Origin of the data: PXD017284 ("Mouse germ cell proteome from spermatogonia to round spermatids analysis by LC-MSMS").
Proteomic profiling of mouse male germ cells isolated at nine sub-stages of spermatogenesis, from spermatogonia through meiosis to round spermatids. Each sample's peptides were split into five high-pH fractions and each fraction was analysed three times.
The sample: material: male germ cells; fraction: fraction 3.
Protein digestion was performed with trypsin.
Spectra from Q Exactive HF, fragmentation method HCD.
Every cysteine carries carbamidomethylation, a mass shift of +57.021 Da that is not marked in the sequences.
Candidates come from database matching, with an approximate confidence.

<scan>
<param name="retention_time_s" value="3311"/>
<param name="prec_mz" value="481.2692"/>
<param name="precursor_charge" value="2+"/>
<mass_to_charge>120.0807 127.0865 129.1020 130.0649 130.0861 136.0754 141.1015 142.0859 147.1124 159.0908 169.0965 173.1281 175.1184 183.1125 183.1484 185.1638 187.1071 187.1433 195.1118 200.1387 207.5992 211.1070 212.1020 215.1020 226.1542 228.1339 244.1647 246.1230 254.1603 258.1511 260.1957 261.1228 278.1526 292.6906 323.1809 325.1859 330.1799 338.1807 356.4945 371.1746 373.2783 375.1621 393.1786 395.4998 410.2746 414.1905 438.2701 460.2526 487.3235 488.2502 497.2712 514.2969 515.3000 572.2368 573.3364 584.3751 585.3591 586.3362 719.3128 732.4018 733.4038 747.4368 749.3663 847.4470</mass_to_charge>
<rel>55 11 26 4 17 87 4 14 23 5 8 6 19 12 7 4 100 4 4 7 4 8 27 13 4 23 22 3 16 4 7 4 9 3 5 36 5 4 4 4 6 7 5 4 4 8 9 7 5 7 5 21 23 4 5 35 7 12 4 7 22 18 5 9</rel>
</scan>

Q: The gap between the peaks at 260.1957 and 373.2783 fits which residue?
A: The gap comes to 113.0826. The residue that fits is leucine or isoleucine (L/I), residue mass 113.0841.

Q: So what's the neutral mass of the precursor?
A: With 1.00728 as the proton mass, (m/z − 1.00728) × 2 = 960.524 Da.

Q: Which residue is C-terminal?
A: K, lysine.

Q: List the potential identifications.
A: {"DVYPNLLK": "99%"}

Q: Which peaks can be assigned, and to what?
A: 129.1020 y1-H2O; 130.0861 y1-NH3; 136.0754 imm Y; 147.1124 y1; 187.1071 a2; 215.1020 b2; 244.1647 y4++; 260.1957 y2; 292.6906 y5++; 325.1859 PNL internal; 373.2783 y3; 375.1621 YPN internal; 438.2701 PNLL internal; 487.3235 y4; 488.2502 YPNL internal; 572.2368 b5-NH3; 584.3751 y5; 747.4368 y6

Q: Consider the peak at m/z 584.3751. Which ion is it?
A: mz=584.3751; ion=y5; description=the last 5 residues (PNLLK), charge 1+